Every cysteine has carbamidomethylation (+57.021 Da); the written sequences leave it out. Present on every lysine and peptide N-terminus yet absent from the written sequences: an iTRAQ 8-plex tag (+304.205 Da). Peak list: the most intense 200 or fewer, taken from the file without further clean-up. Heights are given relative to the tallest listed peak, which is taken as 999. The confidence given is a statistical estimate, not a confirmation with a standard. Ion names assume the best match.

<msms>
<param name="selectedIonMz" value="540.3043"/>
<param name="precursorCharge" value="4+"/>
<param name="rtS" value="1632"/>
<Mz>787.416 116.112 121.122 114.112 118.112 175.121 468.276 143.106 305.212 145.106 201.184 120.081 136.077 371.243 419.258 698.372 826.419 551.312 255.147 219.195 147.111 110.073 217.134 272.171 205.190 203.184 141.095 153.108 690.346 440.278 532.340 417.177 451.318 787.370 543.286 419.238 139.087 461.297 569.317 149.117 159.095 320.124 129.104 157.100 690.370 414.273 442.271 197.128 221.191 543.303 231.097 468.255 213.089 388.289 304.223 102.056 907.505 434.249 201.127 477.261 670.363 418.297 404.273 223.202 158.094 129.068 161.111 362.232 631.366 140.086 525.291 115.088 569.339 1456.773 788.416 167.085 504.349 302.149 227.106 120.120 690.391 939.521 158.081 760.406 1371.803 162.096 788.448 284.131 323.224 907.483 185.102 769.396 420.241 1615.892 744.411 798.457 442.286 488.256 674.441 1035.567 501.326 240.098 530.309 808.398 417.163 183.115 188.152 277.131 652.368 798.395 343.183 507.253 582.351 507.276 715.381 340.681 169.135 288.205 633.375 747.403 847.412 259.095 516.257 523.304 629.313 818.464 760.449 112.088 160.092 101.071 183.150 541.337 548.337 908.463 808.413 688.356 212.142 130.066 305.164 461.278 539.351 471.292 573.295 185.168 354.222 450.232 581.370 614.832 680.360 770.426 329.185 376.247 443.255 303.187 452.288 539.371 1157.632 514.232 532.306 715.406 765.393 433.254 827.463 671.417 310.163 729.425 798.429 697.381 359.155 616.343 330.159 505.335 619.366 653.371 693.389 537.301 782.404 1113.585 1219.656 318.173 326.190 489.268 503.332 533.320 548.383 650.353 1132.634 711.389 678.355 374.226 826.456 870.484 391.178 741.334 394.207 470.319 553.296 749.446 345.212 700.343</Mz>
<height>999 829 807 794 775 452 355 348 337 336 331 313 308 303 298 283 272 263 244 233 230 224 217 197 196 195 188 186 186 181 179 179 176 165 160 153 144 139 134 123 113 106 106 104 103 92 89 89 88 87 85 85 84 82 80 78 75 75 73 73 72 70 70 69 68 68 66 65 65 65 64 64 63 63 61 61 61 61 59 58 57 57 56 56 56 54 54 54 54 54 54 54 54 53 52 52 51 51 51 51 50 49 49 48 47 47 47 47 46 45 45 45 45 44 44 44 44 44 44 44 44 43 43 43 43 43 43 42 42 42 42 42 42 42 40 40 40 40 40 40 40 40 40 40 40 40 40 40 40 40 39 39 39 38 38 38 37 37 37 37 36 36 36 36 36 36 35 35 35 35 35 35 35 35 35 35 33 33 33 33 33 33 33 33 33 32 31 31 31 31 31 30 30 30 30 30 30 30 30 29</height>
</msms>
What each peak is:
101.071	Imm-Q
102.056	Imm-E
114.112	reporter ion
116.112	reporter ion
118.112	reporter ion
120.120	reporter ion
121.122	reporter ion
136.077	Imm-Y
158.094	y1-NH3
175.121	y1
255.147	y2-NH3
272.171	y2
302.149	PFG internal
305.212	cleaved tag
320.124	FGD internal
359.155	TEQ internal
371.243	y3
394.207	y7++
417.177	PFGD internal
440.278	a1
468.255	y4-H2O
468.276	b1
543.286	y5
551.312	b2-H2O
569.317	b2
670.363	a3
680.360	b3-H2O
690.346	y6
698.372	b3
769.396	y7-H2O
787.416	y7
788.416	y7 iso1
798.429	a4
808.413	b4-H2O
826.419	b4
939.521	b5
1371.803	b6
Likeliest peptide: YTEQLKPFGDVPR, probability 99%
Modifications: only the fixed ones | Elemental formula: C85[13C]14H156N24[15N]2O27 | Calculated monoisotopic mass: 2157.2044 Da | Backbone bonds with an ion: 11 of 12 | Protein's organism: Felis catus

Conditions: Sample species: Felis catus. The peptides result from digestion with trypsin. Which instrument? TripleTOF 5600.